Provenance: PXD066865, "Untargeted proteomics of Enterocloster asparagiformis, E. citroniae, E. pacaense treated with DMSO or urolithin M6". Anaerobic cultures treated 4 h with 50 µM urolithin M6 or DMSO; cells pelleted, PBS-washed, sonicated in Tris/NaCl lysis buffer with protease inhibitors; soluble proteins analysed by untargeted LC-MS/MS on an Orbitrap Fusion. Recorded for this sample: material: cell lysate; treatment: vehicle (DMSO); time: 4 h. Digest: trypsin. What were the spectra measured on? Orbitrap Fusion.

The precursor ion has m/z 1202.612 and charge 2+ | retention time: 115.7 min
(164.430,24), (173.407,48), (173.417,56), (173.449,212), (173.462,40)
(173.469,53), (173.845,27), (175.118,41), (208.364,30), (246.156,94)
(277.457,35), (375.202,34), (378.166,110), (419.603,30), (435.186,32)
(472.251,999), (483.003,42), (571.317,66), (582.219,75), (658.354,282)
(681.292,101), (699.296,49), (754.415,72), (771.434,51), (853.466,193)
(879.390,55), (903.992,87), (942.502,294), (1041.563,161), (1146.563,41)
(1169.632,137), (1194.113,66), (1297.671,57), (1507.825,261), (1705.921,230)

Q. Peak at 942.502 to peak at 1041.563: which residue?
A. That is a gap of 99.061, so it matches valine (V) (residue mass 99.068).

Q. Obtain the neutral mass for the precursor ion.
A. It is 2403.209 Da, since (m/z − 1.00728) × 2 gives that value.

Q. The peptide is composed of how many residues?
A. The peptide is 22 residues long.

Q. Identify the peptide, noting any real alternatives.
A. {"VDYYGTPTPLQQVGNISVPEAR": 0.99}

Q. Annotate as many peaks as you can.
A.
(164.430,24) ?, (173.407,48) ?, (173.417,56) ?, (173.449,212) ?, (173.462,40) ?
(173.469,53) ?, (173.845,27) ?, (175.118,41) y1, (208.364,30) ?, (246.156,94) y2
(277.457,35) ?, (375.202,34) y3, (378.166,110) b3, (419.603,30) ?, (435.186,32) ?
(472.251,999) y4, (483.003,42) ?, (571.317,66) y5, (582.219,75) ?, (658.354,282) y6
(681.292,101) b6-H2O, (699.296,49) b6, (754.415,72) y14(2+), (771.434,51) y7, (853.466,193) y16(2+)
(879.390,55) b8-H2O, (903.992,87) y17(2+), (942.502,294) y9, (1041.563,161) y10, (1146.563,41) ?
(1169.632,137) y11, (1194.113,66) precursor-NH3(2+), (1297.671,57) y12, (1507.825,261) y14, (1705.921,230) y16

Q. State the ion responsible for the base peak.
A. That's y4 at m/z 472.251, in other words the last 4 residues (PEAR), charge 1+.

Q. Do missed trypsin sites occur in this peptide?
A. The peptide contains none.